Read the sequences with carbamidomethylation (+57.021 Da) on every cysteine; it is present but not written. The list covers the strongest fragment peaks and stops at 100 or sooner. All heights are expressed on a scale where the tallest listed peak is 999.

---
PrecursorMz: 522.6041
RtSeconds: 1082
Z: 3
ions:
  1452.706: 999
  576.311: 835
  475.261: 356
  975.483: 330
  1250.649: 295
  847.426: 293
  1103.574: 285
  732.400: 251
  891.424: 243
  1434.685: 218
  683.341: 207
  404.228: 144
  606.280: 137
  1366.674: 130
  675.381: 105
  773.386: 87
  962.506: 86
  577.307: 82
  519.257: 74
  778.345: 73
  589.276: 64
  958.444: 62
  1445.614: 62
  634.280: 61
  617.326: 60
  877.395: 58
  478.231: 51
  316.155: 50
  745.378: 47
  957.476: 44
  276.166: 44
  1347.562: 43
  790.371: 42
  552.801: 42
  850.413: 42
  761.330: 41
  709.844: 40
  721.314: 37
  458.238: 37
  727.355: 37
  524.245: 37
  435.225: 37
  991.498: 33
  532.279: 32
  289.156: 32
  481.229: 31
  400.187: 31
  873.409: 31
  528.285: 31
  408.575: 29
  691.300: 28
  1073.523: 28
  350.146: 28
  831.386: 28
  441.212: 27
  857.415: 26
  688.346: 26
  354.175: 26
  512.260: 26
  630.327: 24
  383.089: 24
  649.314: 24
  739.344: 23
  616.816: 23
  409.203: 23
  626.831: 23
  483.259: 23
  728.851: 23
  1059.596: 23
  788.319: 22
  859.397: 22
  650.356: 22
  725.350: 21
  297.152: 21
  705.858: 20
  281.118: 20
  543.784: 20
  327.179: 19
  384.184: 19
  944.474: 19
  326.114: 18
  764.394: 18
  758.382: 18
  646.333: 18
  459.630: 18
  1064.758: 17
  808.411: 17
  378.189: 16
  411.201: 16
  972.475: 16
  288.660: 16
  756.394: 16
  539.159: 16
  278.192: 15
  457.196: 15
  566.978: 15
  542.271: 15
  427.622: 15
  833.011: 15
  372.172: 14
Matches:
- ISDFKQDGVTAQTR (prob. 99%)
Modified residues: none; Calculated mass: 1564.7845 Da; Bond coverage: 12 of 13; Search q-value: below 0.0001; Species: Flavobacterium johnsoniae; Stretches of unproven order: T13-R14
Assignments: 276.166 y2+ +TR, 404.228 y3+ +Q, 475.261 y4+ +A, 576.311 y5+ +T, 288.660 y5++, 675.381 y6+ +V, 732.400 y7+ +G, 847.426 y8+ +D, 975.483 y9+ +Q, 1103.574 y10+ +K, 1250.649 y11+ +F, 683.341 y12++ +D, 1452.706 y13+ +S, 316.155 b3+ +ISD, 891.424 b8+, 458.238 y4-NH3+, 957.476 y9-H2O+, 958.444 y9-NH3+, 543.784 y10-NH3++, 616.816 y11-H2O++, 617.326 y11-NH3++, 1434.685 y13-H2O+, 873.409 b8-H2O+, 972.475 b9-H2O+, 1073.523 b10-H2O+, 478.231 int. SDFK, 519.257 int. DFKQ

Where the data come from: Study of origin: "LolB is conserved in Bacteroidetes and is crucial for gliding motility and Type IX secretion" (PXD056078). The sample comes from Flavobacterium johnsoniae. Protein cleavage by trypsin. These spectra were measured on timsTOF Pro.